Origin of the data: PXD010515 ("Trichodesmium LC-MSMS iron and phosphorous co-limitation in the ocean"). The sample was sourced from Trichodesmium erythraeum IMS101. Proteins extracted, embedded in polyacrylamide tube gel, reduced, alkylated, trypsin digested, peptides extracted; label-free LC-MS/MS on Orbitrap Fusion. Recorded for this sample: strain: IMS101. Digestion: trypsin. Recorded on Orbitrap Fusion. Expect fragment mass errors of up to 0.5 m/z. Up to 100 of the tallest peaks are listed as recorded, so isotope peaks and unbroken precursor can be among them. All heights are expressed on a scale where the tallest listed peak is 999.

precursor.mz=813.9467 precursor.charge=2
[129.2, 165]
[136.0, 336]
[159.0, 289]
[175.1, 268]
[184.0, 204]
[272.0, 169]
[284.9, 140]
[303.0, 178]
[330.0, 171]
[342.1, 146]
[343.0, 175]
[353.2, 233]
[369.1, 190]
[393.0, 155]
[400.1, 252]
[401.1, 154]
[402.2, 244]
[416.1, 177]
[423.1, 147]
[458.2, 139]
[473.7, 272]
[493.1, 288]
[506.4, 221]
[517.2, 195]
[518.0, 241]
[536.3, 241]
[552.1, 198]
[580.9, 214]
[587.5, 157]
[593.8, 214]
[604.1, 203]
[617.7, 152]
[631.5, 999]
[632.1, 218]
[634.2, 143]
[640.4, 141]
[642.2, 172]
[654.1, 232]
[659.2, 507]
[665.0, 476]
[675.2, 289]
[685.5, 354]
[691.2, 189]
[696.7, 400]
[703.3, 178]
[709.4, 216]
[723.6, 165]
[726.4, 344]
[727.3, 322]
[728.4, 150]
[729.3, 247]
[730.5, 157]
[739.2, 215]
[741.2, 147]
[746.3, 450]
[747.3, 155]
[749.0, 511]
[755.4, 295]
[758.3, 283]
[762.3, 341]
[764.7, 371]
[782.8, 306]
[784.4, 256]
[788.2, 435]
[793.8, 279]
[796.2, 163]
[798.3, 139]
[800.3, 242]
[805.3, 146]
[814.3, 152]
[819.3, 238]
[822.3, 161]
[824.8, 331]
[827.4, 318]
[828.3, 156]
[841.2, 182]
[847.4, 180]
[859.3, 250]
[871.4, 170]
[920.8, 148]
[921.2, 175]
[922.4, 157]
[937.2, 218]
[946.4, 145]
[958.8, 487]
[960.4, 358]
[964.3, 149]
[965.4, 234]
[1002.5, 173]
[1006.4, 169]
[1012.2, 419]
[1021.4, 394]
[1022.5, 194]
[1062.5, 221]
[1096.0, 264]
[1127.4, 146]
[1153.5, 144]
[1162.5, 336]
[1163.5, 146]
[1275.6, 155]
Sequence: YLTDLGHTPIVLER
Match probability: 90%
Lower-ranked matches: none
Mods: none | Theoretical neutral mass: 1625.8777 Da | Precursor error: +0.7 ppm | Share of listed intensity explained: 12% | Bonds covered: 6 of 13 | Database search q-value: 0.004 | Protein match: Phytoene dehydrogenase (Tery_4011, Q10XJ3) | Position in protein: 18-31 | Taxon: Trichodesmium erythraeum | Observed mass: 1625.879 Da | Residues whose order the peaks leave open: Y1-D4, P9-E13
Fragment matches:
  175.1 y1
  400.1 y3-NH3
  493.1 b4
  709.4 y6-NH3
  726.4 y6
  800.3 b7
  827.4 y7
  828.3 y7+i
  964.3 y8
  1021.4 y9
  1022.5 y9+i